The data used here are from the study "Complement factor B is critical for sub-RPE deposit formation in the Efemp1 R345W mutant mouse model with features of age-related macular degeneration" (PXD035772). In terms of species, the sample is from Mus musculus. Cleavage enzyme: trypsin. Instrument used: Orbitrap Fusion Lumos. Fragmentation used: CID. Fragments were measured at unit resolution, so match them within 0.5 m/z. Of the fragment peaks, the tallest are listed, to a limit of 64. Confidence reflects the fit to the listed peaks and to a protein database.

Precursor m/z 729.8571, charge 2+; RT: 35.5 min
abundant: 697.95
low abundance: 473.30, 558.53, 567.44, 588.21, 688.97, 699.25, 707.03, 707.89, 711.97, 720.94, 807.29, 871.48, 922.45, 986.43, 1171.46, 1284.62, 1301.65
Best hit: [TMT6plex]-TTYM[Oxidation]EDGQIR
Conf.: 90%
Modifications: a TMT 6/10/11-plex tag on the N-terminus and oxidation on M4
Formula: C58[13C]4H100N15[15N]O22S
Calculated monoisotopic mass: 1457.7023 Da
Explained intensity: 18%
Cleavages seen: 4 of 9
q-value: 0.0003
Taxon: Mus musculus
Observed mass: 1457.700 Da
Peak identities:
473.30	y4
986.43	b6
720.94	precursor-18(2+)
699.25	y6-18
1284.62	b9
871.48	b5
1171.46	b8